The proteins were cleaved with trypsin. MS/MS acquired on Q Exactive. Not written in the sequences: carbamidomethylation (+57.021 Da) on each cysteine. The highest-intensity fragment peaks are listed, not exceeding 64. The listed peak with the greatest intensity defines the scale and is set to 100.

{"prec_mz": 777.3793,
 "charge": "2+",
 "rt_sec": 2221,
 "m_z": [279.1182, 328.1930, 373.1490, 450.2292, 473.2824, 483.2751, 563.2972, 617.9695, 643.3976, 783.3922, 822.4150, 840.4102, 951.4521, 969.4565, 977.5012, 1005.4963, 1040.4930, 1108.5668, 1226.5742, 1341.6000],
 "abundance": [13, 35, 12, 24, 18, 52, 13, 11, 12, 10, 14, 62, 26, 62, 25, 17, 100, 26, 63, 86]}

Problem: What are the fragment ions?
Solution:
783.3922: y7
840.4102: y8
969.4565: y9
1040.4930: y10
1226.5742: y11
1341.6000: y12
951.4521: y9-H2O
373.1490: int DWA

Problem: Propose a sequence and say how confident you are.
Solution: LVDWAEGGYLTSDK (confidence 0.99)

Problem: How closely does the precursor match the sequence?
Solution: The calculated m/z equals 777.3777; accordingly, the error equals +2.0 ppm.

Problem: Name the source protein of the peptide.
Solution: Long chain acyl-CoA synthetase 9, chloroplastic (LACS9, Q9CAP8), residues 480 to 493; the same sequence is also encoded elsewhere (other genes: 1).

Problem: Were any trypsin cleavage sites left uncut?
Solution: None present.

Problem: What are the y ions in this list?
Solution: y7, y8, y9, y10, y11 and y12.